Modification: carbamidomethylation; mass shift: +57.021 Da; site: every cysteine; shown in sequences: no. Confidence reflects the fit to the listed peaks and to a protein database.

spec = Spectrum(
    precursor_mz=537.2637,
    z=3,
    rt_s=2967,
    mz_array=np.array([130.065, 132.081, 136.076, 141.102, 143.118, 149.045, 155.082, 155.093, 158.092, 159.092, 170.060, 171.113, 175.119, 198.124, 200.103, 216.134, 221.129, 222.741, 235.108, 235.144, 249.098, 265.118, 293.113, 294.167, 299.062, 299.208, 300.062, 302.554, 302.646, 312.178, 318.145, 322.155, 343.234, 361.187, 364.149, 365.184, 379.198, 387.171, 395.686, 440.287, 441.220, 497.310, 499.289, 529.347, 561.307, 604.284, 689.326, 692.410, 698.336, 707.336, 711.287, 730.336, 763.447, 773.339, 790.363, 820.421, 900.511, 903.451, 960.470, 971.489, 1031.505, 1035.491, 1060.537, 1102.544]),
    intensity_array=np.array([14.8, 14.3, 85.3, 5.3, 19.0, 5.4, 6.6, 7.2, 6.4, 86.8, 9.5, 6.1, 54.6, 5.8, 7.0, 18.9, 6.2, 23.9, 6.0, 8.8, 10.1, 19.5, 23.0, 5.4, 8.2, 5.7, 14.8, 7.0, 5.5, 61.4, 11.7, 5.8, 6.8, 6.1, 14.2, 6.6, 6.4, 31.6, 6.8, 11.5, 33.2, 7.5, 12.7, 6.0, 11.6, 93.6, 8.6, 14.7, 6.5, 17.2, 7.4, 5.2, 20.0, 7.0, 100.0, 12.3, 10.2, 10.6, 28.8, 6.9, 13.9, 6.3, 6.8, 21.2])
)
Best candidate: SKYEAAGIWYEHR
Conf.: 0.99
Competing matches: none in contention
Theoretical neutral mass: 1608.7685 Da
Intensity explained: 72%
Organism: Cajanus cajan
Interpreted peaks: 136.076 is Imm-Y, 143.118 is int(GI-28), 158.092 is y1-17, 159.092 is Imm-W, 171.113 is int(GI), 175.119 is y1, 198.124 is b2-18, 200.103 is int(AAG), 216.134 is b2, 265.118 is int(YE-28), 293.113 is int(YE), 294.167 is y2-18, 302.646 is y4^2, 312.178 is y2, 361.187 is b3-18, 364.149 is int(YEA), 379.198 is b3, 387.171 is y5-17^2, 395.686 is y5^2, 441.220 is y3, 604.284 is y4, 689.326 is b7-18, 707.336 is b7, 773.339 is y5-17, 790.363 is y5, 820.421 is b8, 903.451 is y6, 960.470 is y7, 1031.505 is y8, 1102.544 is y9

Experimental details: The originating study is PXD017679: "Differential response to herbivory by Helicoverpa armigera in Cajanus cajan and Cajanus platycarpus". Source species: Cajanus cajan. Peptides were generated by digestion with trypsin. Measurements were performed with Q Exactive HF as the instrument.